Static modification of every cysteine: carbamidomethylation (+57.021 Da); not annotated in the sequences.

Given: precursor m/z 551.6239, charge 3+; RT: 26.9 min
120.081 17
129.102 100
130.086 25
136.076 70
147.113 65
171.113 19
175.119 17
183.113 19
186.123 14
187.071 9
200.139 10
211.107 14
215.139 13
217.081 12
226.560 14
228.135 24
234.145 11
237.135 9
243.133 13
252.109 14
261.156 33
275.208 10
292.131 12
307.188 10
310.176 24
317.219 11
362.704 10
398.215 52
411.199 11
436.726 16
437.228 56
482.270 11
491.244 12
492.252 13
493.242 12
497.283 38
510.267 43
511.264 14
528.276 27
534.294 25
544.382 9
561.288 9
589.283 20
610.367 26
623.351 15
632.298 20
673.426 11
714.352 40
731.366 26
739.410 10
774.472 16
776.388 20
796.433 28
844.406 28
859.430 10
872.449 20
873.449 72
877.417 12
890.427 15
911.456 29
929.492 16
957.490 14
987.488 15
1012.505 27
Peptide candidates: {"EGKNVLTDGEIVHNK": "almost certain, 99%"}
Chemical formula: C70H117N21O25
Calculated monoisotopic mass: 1651.8529 Da
Precursor mass error: -1.9 ppm
Cleavages seen: 11 of 14
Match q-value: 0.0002
Protein match: (E)-4-hydroxy-3-methyl-but-2-enyl pyrophosphate reductase (Ferpe_1885, H9UEJ1)
Location: 28-42
Taxon: Fervidobacterium pennivorans
Neutral mass: 1651.850 Da
Order not shown by the fragments: E1-G2, K3-V5
Annotation:
m/z 147.11: y1
m/z 261.16: y2
m/z 398.22: y3
m/z 497.28: y4
m/z 610.37: y5
m/z 739.41: y6
m/z 796.43: y7
m/z 911.46: y8
m/z 1012.51: y9
m/z 187.07: b2
m/z 528.28: b5
m/z 129.10: y1-18
m/z 130.09: y1-17
m/z 411.20: b4-18
m/z 510.27: b5-18
m/z 623.35: b6-18
m/z 362.70: b7-18^2
Probably co-isolated: LGAQVENVDR [z=2] - b2 171.11, y1 175.12, y5 632.30, y6 731.37, y7 859.43, y9 987.49

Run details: Origin (species): Fervidobacterium pennivorans DSM 9078. Sample conditions: strain: DSM 9078; genome: CP003260. Cleavage enzyme: trypsin. Acquisition instrument: Orbitrap Exploris 480.